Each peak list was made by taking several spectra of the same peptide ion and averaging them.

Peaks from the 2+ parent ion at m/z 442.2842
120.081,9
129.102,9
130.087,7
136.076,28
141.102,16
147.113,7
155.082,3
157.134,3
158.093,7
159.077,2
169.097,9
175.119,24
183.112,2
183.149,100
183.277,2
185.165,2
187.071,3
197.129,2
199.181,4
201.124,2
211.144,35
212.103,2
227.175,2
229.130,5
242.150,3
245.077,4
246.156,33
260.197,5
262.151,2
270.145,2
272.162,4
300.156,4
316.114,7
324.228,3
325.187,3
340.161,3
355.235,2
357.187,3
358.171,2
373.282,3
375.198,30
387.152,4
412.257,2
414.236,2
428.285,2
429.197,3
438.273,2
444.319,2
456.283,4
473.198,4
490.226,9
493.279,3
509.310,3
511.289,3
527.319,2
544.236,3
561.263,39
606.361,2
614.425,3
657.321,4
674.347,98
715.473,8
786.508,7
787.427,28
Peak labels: y1-H2O = 129.10; y1-NH3 = 130.09; a2 = 141.10; y1 = 147.11; b2 = 169.10; a3 = 242.15; y2 = 260.20; b3 = 270.15; y3 = 373.28; y4 = 444.32; b6-H2O = 493.28; b6 = 511.29; b7-H2O = 606.36; y6 = 614.43; y7 = 715.47; y8 = 786.51
Candidate: PATGLALLK (confidence 0.90)
Molecular formula: C41H74N10O11; Monoisotopic mass: 882.5539 Da; Explained intensity: 14%; Bond coverage: 7 of 8; Order not fixed by the main ion series: G4-L5

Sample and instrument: This one is from Escherichia coli. Spectra were acquired by HCD fragmentation.